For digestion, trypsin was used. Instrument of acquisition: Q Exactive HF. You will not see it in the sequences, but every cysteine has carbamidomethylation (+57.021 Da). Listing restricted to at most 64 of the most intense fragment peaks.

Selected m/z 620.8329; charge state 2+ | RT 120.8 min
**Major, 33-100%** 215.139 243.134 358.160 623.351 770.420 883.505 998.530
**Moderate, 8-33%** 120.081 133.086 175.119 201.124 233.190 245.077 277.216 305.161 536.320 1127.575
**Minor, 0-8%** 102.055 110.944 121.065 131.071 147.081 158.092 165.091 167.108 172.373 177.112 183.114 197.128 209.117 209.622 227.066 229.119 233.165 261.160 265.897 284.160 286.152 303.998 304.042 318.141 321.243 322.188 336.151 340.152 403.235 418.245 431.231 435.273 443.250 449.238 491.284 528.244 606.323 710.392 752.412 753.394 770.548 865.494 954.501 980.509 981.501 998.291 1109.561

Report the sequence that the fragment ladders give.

Given a precursor m/z of 620.8329 and a charge of 2+, the neutral mass equals 1239.651 Da.

y series, C-terminal end first, starting from the mass of water plus a proton (19.018):
y1 175.119: +156.101 = R
y2 322.188: +147.069 = F
y3 435.273: +113.085 = L/I
y4 536.320: +101.047 = T
y5 623.351: +87.031 = S
y6 770.420: +147.069 = F
y7 883.505: +113.085 = L/I
y8 998.530: +115.025 = D
y9 1127.575: +129.045 = E
Whole peptide (MH+) minus the last y ion: 113.08 = L/I

b ions read from the N-terminal end; the starting point is a proton (1.007):
b2 243.134: +242.127 = possibly E + L/I, or K + N
b3 358.160: +115.026 = D

The peptide that matches is LEDIFSTLFR, with a calculated mass of 1239.650 Da. The steps do not tell L from I, so the letters chosen there are not shown by the ladders.

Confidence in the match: confident, 99%
Explained peaks: 102.06 immonium E, 120.08 immonium F, 158.09 y1-NH3, 175.12 y1, 201.12 int(DI-CO), 215.14 a2, 227.07 int(ED-H2O), 229.12 int(DI), 233.17 int(IF-CO), 243.13 b2, 245.08 int(ED), 261.16 int(IF), 305.16 y2-NH3, 322.19 y2, 340.15 b3-H2O, 358.16 b3, 418.25 y3-NH3, 435.27 y3, 449.24 int(IFST), 536.32 y4, 606.32 y5-NH3, 623.35 y5, 752.41 y6-H2O, 753.39 y6-NH3, 770.42 y6, 865.49 y7-H2O, 883.51 y7, 981.50 y8-NH3, 998.53 y8, 1109.56 y9-H2O, 1127.58 y9